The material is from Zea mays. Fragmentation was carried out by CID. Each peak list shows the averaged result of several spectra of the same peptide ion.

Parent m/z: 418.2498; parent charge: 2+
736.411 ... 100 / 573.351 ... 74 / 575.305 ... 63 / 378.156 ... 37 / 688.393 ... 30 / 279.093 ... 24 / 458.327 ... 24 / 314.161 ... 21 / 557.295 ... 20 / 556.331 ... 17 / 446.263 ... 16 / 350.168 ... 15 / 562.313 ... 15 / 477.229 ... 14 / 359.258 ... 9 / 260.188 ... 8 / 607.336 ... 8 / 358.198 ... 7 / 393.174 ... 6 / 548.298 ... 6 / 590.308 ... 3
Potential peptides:
* VYDVVLK: very high, 99%
PTMs: none
Chemical formula: C40H66N8O11
Protein's organism: Zea mays
Labelled peaks: 260.188 is y2 | 279.093 is int. YD | 314.161 is int. DVV | 350.168 is a3 | 359.258 is y3 | 378.156 is b3 | 458.327 is y4 | 477.229 is b4 | 556.331 is y5-NH3 | 573.351 is y5 | 736.411 is y6